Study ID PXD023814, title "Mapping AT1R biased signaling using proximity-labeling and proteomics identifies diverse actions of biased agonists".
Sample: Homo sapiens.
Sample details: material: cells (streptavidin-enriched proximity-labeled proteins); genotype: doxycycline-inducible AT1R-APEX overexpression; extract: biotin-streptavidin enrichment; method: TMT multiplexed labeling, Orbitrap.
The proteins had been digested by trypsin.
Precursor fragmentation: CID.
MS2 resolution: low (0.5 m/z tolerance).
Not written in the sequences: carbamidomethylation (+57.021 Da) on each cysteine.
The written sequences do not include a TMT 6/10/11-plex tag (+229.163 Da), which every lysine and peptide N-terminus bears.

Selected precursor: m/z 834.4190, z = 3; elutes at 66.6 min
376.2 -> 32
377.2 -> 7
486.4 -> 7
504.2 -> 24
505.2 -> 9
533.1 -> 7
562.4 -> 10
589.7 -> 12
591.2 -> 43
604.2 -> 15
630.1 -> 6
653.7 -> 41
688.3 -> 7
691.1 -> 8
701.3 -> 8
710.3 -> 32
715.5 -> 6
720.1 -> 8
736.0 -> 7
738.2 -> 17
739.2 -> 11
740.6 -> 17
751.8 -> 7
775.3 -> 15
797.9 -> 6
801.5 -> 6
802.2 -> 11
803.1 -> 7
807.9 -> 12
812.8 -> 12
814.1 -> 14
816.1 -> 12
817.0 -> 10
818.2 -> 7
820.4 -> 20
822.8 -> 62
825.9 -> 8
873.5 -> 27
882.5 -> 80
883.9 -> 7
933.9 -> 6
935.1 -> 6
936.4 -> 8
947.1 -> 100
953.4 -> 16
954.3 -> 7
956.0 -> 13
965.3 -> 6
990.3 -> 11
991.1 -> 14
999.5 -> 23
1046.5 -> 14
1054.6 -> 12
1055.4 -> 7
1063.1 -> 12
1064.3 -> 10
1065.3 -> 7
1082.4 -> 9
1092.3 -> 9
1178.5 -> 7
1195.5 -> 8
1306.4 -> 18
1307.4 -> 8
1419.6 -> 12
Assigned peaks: y1 376.2, y2 504.2, y3 591.2, y4 738.2, y6 953.4, y7 1082.4, y8 1195.5, y12^2 797.9, b5 691.1, b9 1092.3, b10^2 604.2, b11 1306.4, b11^2 653.7, b12 1419.6, b12^2 710.3, b13^2 775.3, b15^2 882.5, b16^2 956.0, b17^2 999.5, y8-NH3 1178.5, b6-H2O 802.2, b12-H2O^2 701.3, b14-H2O^2 822.8, b15-H2O^2 873.5, b16-H2O^2 947.1, b17-H2O^2 990.3, b18-H2O^2 1054.6, y1 iso1 377.2, y2 iso1 505.2, b6-H2O iso1 803.1, y6 iso1 954.3, b11 iso1 1307.4
Top candidate: SSSAEESGQDVLENTFSQK - high, 99%
Molecular formula: C99[13C]8H171N25[15N]2O41
Intensity explained: 70%
Protein: Golgin subfamily B member 1 (GOLGB1, Q14789)
Location: 537-555
Species: Homo sapiens
Neutral mass: 2500.235 Da
Residues whose order the peaks leave open: S1-E5, E6-S7, G8-Q9, N14-T15